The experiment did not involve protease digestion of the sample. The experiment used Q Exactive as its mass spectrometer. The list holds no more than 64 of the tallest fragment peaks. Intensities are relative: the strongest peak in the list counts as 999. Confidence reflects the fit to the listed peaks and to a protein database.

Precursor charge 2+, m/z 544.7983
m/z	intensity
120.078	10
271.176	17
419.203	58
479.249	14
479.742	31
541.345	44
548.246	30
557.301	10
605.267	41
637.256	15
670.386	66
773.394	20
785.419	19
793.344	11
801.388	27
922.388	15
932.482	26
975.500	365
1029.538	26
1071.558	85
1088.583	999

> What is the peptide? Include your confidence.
{"RFDEGPVRL": 0.99}

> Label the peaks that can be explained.
271.176 = y5++ | 419.203 = b3 | 479.249 = b8++ | 541.345 = y5 | 548.246 = b4 | 605.267 = b5 | 670.386 = y6 | 773.394 = a7 | 785.419 = y7 | 801.388 = b7 | 932.482 = y8 | 1088.583 = parent

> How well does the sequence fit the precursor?
+4.2 ppm, based on a calculated m/z of 544.7960.

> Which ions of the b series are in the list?
b3, b4, b5, b7 and b8.